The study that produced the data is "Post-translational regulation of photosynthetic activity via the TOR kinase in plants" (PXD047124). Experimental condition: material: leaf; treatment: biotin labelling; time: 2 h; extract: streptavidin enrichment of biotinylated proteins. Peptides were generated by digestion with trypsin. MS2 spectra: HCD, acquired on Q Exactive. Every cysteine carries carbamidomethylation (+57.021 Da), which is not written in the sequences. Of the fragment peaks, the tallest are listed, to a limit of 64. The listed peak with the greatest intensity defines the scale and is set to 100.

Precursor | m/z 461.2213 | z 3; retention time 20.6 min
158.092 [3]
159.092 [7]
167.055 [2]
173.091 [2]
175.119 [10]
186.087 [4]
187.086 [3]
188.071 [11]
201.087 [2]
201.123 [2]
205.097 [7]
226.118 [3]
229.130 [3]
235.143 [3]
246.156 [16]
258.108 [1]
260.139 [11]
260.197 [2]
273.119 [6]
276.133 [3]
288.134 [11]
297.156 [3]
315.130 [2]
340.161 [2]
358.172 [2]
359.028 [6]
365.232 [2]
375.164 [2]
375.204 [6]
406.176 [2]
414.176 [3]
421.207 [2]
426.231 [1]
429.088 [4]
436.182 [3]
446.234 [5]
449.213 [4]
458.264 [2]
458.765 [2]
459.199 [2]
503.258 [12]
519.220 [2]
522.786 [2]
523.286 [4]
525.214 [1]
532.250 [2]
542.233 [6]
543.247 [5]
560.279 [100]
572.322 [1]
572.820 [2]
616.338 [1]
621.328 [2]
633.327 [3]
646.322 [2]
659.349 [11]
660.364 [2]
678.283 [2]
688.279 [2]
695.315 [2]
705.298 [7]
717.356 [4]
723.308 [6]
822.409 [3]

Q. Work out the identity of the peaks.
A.
y1 +R: 175.119
y2 +A: 246.156
y4 +AE: 446.234
y5 +G: 503.258
y6 +G: 560.279
y7 +V: 659.349
y8 +Y: 822.409
b2 +TW: 288.134
b3 +S: 375.164
b6 +GQY: 723.308
y1-17: 158.092
y2-17: 229.130
y3-17: 358.172
y6-17: 543.247
b4-18: 414.176
b5-18: 542.233
b6-18: 705.298
a2: 260.139
a6: 695.315
internal AE-28: 173.091
internal GQ: 186.087
internal AE: 201.087
internal GAE: 258.108
internal SGQ: 273.119
internal GGAE: 315.130
internal SGQY: 436.182
internal WSGQ: 459.199
imm(W): 159.092

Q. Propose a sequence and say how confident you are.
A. TWSGQYVGGAEAR
Probability: 99%
Alternative assignments: none close

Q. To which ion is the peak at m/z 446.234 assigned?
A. Peak at m/z 446.234, assigned y4: the last 4 residues (AEAR), charge 1+.

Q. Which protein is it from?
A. Streptavidin (P22629, Streptomyces avidinii), residues 115 to 127.